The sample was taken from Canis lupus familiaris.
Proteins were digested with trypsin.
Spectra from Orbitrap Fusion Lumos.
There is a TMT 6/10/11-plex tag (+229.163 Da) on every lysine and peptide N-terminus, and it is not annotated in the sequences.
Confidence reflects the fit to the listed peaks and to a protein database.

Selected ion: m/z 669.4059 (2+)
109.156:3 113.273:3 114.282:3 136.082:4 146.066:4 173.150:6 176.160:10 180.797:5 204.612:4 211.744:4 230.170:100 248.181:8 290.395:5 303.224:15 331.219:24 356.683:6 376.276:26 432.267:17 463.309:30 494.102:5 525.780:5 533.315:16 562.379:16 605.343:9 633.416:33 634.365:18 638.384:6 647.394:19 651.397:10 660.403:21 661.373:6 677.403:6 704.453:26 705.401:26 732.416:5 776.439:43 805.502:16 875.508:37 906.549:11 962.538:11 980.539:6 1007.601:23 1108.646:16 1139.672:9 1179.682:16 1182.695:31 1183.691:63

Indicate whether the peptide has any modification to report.
No modification to report.

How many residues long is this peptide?
It contains 9 residues.

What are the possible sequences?
TTTTAAVSK, high, 99%

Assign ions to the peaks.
{"tag ion": 230.170, "a1": 303.224, "b1": 331.219, "y1": 376.276, "b2": 432.267, "y2": 463.309, "b3": 533.315, "y3": 562.379, "y4": 633.416, "b4": 634.365, "prec-H2O++": 660.403, "a5": 677.403, "y5": 704.453, "b5": 705.401, "b6": 776.439, "y6": 805.502, "b7": 875.508, "y7": 906.549, "b8": 962.538, "y8": 1007.601}

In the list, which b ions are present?
b1, b2, b3, b4, b5, b6, b7 and b8.

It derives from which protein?
Diphosphomevalonate decarboxylase (MVD, A0A8I3RRE8), residues 52 to 60; it is shared, with other genes numbering 2.